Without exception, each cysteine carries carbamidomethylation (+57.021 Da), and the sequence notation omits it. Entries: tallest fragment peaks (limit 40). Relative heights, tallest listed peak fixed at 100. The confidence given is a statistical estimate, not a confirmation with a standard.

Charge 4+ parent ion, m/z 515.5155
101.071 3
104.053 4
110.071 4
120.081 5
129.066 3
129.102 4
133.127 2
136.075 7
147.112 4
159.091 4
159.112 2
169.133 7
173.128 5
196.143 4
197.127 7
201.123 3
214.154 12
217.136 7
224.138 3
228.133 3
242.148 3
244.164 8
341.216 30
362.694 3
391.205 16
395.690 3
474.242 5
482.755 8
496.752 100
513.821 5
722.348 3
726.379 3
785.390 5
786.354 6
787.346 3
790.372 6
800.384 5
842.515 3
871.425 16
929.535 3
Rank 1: RRPQGEGPNPVAGSWEPPK 0.90
Modified residues: none
Formula: C90H139N29O27
Precursor mass error: -3.2 ppm
Intensity explained: 65%
Bond coverage: 8 of 18
Source protein: Tumor necrosis factor receptor superfamily member 3 (LTBR, P36941)
Location: 264-282
Taxon: Homo sapiens
Neutral mass: 2058.033 Da
Matched peaks:
m/z 496.752: b9++
m/z 341.216: y3
m/z 871.425: y8
m/z 391.205: b7++
m/z 244.164: y2
m/z 169.133: internal PV-CO
m/z 197.127: internal PV
m/z 800.384: y7
m/z 147.112: y1
m/z 129.102: y1-H2O
m/z 159.091: W immonium
m/z 101.071: Q immonium
m/z 228.133: internal VAG
m/z 129.066: internal AG
m/z 362.694: b6++

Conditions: organism=Homo sapiens. Experimental condition: material: cultured cells; method: SILAC triplex (light, medium, heavy), Q Exactive HCD DDA; mixed cell types: embryonic stem cells, embryonic stem cell-derived MSC, bone marrow-derived MSC; extract: cytosolic protein fraction; fraction: 12. Cleavage enzyme: trypsin. The technique used to fragment the peptides was HCD.